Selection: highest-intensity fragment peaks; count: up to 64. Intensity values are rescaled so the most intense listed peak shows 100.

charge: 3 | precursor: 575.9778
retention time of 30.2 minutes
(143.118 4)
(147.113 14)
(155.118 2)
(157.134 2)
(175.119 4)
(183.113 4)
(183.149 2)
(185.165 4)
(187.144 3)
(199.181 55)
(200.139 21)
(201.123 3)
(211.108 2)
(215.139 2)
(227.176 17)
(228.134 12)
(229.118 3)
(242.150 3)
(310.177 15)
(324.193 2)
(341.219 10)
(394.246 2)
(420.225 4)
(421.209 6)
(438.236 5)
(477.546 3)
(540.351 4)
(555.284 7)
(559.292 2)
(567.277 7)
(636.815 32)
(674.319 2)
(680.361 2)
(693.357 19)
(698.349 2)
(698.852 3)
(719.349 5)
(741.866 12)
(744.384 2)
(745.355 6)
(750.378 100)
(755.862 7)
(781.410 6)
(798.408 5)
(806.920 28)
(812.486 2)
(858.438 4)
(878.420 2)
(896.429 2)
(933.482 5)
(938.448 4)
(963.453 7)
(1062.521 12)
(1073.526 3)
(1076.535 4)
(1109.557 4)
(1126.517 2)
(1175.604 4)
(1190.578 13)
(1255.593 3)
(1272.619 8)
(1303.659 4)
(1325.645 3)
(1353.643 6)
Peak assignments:
- 147.113: y1 +K
- 310.177: y2 +Y
- 438.236: y3 +Q
- 567.277: y4 +E
- 680.361: y5 +I
- 781.410: y6 +T
- 896.429: y7 +D
- 1109.557: y9 +GR
- 555.284: y9²⁺
- 1272.619: y10 +Y
- 636.815: y10²⁺
- 693.357: y11²⁺ +I
- 750.378: y12²⁺ +N
- 806.920: y13²⁺ +L
- 227.176: b2 +LL
- 341.219: b3 +N
- 420.225: y3-H2O
- 421.209: y3-NH3
- 211.108: y3-NH3²⁺
- 878.420: y7-H2O
- 1255.593: y10-NH3
- 741.866: y12-NH3²⁺
- 798.408: y13-NH3²⁺
- 324.193: b3-NH3
- 199.181: a2
- 187.144: int(TI-CO)
- 200.139: int(LN-CO)
- 215.139: int(TI)
- 228.134: int(LN)
Putative peptide: LLNIYGRDTIEQYK, high, 99%
Modifications: none | Theoretical neutral mass: 1724.9097 Da | Explained intensity: 74% | Bonds covered: 12 of 13 | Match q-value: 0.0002 | Protein's organism: Homo sapiens | Observed mass: 1724.912 Da

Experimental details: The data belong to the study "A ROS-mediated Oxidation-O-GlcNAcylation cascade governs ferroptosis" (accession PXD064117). The sample was obtained from Homo sapiens. FOXK2 immunoprecipitates digested by S-Trap with trypsin/LysC; OGT gel bands in-gel trypsin digested, C8 ZipTip cleanup. nanoAcquity UPLC C18 nanoLC on Orbitrap Fusion Lumos; HCD-product-dependent EThcD for FOXK2, HCD for OGT. The sample: material: gel band of OGT protein; extract: SDS-PAGE in-gel trypsin digest. The proteins underwent trypsin digestion. Instrument: Orbitrap Fusion Lumos, HCD.